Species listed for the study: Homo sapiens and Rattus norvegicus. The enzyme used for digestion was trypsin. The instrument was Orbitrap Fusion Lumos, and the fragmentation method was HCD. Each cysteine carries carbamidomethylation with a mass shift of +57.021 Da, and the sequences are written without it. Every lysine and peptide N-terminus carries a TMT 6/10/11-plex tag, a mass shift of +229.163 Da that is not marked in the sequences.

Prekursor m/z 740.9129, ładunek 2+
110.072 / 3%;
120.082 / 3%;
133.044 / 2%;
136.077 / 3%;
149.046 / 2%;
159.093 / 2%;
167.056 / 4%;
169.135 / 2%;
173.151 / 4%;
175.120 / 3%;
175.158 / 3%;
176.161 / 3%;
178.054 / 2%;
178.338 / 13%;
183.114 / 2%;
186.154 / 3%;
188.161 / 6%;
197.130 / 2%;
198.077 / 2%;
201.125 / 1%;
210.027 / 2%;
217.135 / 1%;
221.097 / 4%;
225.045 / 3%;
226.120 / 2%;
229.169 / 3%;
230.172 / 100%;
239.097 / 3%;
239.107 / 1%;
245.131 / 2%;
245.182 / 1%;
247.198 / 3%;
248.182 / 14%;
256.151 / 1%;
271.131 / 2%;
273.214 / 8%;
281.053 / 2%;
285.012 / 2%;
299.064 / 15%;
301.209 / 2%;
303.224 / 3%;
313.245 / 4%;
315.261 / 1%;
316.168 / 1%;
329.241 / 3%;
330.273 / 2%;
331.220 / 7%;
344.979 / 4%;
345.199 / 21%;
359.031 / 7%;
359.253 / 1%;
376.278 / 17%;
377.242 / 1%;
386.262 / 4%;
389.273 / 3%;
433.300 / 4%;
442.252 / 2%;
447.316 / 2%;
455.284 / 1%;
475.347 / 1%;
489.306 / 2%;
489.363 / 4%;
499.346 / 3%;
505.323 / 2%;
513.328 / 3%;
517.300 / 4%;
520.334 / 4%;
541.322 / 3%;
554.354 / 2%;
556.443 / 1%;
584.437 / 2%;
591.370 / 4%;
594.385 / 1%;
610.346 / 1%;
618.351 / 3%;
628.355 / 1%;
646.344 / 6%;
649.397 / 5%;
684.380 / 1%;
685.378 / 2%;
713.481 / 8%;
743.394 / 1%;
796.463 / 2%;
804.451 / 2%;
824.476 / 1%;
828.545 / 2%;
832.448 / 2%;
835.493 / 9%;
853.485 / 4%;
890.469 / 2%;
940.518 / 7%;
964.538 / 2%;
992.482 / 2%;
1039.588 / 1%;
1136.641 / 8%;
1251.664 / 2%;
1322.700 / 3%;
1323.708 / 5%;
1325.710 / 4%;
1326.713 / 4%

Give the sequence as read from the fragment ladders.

The precursor ion (m/z 740.9129, charge 2+) has a neutral mass of 1479.811 Da.

y series, reading in from the C-terminus, initial value water plus a proton (19.018):
y1 376.278: +357.260 = K(+229.16)
y2 489.363: +113.085 = L/I
y3 649.397: +160.034 = C(+57.02)
y4 796.463: +147.066 = F
y5 853.485: +57.022 = G
y6 940.518: +87.033 = S
y7 1039.588: +99.070 = V
y8 1136.641: +97.053 = P
What remains between the final y ion and the whole peptide (MH+)? 344.18 = D with the terminal +229.16

b series read N-terminus first; origin at a proton (1.007):
b1 345.199: +344.192 = D with the terminal +229.16
b2 442.252: +97.053 = P
b3 541.322: +99.070 = V
b4 628.355: +87.033 = S
b5 685.378: +57.023 = G
b6 832.448: +147.070 = F
b7 992.482: +160.034 = C(+57.02)
From the last b ion to the whole peptide (MH+, less water): 470.33 = a gap (could be K(+229.16) + L/I, in either order)

We match the spectrum to DPVSGFCLK, calculated mass 1479.816 Da. Note that the steps do not separate L from I.

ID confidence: 99%
Fragment matches:
376.28: y1+
489.36: y2+
649.40: y3+
796.46: y4+
853.49: y5+
940.52: y6+
1039.59: y7+
1136.64: y8+
345.20: b1+
442.25: b2+
541.32: b3+
628.36: b4+
685.38: b5+
832.45: b6+
992.48: b7+
359.25: y1-NH3+
610.35: b4-H2O+
513.33: a3+
804.45: a6+
120.08: F immonium
133.04: C(cam) immonium
230.17: cleaved tag